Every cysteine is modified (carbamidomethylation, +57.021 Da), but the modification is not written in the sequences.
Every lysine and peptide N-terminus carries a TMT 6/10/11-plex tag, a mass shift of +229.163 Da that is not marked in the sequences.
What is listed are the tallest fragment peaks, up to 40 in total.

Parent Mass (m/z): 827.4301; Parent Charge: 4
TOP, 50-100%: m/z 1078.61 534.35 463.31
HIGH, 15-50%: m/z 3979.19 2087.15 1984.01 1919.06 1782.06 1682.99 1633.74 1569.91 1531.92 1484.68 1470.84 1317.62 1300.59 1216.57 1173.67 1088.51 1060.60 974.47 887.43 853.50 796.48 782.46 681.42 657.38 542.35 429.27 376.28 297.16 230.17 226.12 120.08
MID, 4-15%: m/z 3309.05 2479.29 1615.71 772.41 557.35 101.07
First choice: QAIDDDSNQTGQMVAALAGLPQATFASK
Probability: 0.99
Theoretical neutral mass: 3305.6968 Da
Bond coverage: 17 of 27
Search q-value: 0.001
Protein match: Electron transfer flavoprotein subunit beta (fixA, Q0KDG0)
Stretches of unproven order: Q1-A2, G11-M13, V14-L20, P21-Q22
Matched peaks:
- 101.07: immonium Q
- 120.08: immonium F
- 226.12: int. PQ
- 230.17: intact tag
- 297.16: int. PQA
- 376.28: y(1)
- 429.27: b(2)
- 463.31: y(2)
- 534.35: y(3)
- 542.35: b(3)
- 657.38: b(4)
- 681.42: y(4)
- 772.41: b(5)
- 782.46: y(5)
- 853.50: y(6)
- 887.43: b(6)
- 974.47: b(7)
- 1060.60: y(8)-H2O
- 1078.61: y(8)
- 1088.51: b(8)
- 1216.57: b(9)
- 1300.59: b(10)-NH3
- 1317.62: b(10)
- 1484.68: b(12)-H2O
- 1633.74: b(13)

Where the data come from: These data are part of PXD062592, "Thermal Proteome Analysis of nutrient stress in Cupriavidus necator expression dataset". Organism of origin: Cupriavidus necator H16. Experimental condition: strain: H16; material: cells. The proteins were cleaved with trypsin. Data acquired on Q Exactive. Processing: isotope clusters collapsed and converted to charge 1; other peaks left as measured.